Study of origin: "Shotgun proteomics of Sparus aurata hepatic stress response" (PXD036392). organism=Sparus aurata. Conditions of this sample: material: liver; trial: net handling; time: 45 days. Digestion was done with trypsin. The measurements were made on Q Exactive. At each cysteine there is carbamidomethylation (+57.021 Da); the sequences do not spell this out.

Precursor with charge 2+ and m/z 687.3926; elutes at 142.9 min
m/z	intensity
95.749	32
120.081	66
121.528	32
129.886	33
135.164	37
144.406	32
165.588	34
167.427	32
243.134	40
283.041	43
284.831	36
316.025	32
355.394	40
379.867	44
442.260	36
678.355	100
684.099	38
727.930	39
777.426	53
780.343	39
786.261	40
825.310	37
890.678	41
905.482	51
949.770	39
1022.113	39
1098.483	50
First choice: ELLLQVFNEIR (90%)
Modifications: none; Chemical formula: C63H104N16O18; Mass error: -0.6 ppm; Explained intensity: 27%; Backbone bonds with an ion: 4 of 10; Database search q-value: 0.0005; Source protein: Endoplasmic reticulum oxidoreductase 1 beta (ERO1B, A0A671VA84); Residues: 364-374; Species: Sparus aurata; Measured neutral mass: 1372.771 Da; Order not fixed by the main ion series: E1-L2, F7-R11
Fragment matches:
y5 678.355
y6 777.426
y7 905.482
b2 243.134
immonium F 120.081